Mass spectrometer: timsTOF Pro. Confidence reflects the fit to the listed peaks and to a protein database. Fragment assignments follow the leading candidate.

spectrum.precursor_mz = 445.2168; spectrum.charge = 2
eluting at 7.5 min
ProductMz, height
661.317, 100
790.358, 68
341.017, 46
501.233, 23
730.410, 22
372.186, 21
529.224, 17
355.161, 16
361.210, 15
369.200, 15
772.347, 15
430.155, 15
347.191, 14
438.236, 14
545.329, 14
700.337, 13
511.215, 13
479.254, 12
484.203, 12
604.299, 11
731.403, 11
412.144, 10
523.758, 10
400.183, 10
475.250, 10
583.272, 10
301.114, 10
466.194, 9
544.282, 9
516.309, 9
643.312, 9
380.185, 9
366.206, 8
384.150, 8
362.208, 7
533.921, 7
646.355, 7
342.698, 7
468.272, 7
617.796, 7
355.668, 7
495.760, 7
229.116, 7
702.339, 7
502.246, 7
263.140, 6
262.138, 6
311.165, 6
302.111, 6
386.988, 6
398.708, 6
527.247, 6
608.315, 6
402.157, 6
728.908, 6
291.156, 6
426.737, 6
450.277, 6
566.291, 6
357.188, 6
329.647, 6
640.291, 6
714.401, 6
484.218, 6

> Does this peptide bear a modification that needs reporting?
None.

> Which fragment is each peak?
661.32: y6 | 790.36: y7 | 501.23: a5 | 529.22: b5 | 361.21: y3 | 772.35: y7-H2O | 430.16: int. EGEN | 511.22: b5-H2O | 604.30: y5 | 400.18: int. GENV | 475.25: y4 | 301.11: int. GEN | 643.31: y6-H2O | 229.12: b2 | 262.14: y2

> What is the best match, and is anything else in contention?
VEGENVKD
Reliability: 99%
Other possibilities: none in contention

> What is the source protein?
Late embryogenesis abundant protein At3g53040-like (LOC101494467, A0A1S2Y0W2, Cicer arietinum), residues 216 to 223.